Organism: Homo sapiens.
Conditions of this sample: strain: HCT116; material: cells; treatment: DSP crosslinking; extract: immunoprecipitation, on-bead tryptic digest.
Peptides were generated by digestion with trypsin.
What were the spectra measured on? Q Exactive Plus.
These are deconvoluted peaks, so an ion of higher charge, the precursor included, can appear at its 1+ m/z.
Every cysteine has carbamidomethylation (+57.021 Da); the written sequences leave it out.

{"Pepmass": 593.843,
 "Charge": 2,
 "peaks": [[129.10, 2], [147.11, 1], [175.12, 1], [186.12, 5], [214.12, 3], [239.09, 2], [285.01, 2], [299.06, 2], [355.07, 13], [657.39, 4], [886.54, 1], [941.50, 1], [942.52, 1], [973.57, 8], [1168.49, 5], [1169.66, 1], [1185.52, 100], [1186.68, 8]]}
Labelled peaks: 1186.68 -> precursor, 973.57 -> y9, 186.12 -> a2, 657.39 -> y6, 214.12 -> b2, 129.10 -> y1-H2O, 147.11 -> y1, 886.54 -> y8, 941.50 -> b9
Potential peptides:
1. NVSTKPSNIVK, 90%
Formula: C51H91N15O17; Matched intensity: 20%; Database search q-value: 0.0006; Residues the ladder does not order: N1-V2, T4-K5, P6-I9